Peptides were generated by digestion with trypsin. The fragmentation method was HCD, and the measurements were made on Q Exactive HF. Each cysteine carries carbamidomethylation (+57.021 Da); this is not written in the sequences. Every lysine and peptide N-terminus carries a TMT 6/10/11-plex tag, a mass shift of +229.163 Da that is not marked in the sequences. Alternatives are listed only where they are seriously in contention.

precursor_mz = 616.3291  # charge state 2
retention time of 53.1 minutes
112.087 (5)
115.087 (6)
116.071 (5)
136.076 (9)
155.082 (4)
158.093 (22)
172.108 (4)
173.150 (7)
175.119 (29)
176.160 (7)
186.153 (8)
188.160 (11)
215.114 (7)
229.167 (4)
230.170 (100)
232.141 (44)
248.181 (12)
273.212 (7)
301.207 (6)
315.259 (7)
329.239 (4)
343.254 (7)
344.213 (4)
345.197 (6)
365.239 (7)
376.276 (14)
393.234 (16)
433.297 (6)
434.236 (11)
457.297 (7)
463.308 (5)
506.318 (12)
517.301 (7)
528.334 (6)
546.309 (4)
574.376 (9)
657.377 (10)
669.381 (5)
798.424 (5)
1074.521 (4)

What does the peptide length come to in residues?
Length: 8 residues.

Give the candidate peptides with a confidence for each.
#1 YIYETGTR	very strong

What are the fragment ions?
112.087 is immonium R-NH3, 136.076 is immonium Y, 158.093 is y1-NH3, 175.119 is y1, 230.170 is whole tag, 365.239 is a1, 393.234 is b1, 434.236 is y4, 506.318 is b2, 669.381 is b3, 798.424 is b4